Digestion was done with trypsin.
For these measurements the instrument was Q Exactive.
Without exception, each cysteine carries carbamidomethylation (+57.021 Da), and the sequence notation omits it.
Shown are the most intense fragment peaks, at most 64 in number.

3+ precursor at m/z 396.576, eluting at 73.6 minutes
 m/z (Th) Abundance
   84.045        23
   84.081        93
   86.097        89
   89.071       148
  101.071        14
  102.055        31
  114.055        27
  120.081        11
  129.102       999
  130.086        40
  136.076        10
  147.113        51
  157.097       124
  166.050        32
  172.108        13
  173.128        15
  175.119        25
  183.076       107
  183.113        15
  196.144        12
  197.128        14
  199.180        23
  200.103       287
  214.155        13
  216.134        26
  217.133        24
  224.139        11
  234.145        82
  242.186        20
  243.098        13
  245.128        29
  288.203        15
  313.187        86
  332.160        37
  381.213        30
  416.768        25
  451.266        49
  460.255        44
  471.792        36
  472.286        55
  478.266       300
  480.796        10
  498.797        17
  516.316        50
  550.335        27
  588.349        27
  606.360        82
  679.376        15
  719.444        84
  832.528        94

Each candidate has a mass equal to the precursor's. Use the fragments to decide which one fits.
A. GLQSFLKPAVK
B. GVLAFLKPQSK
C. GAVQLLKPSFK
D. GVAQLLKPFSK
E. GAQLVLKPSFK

D

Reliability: 0.99
Fragment assignments:
  147.113 y1 +K
  234.145 y2 +S
  381.213 y3 +F
  478.266 y4 +P
  606.360 y5 +K
  719.444 y6 +L
  832.528 y7 +L
  416.768 y7 2+
  480.796 y8 2+ +Q
  516.316 y9 2+ +A
  157.097 b2 +GV
  130.086 y1-NH3
  216.134 y2-H2O
  460.255 y4-H2O
  588.349 y5-H2O
  471.792 y8-H2O 2+
  472.286 y8-NH3 2+
  451.266 b5-H2O
  129.102 a2
  172.108 int. AQ-CO
  200.103 int. AQ
  217.133 int. PF-CO
  242.186 int. LK
  245.128 int. PF
  313.187 int. AQL
  332.160 int. PFS
  84.045 imm(Q-NH3)
  84.081 imm(K-NH3)
  86.097 imm(L/I)
  101.071 imm(Q)
  120.081 imm(F)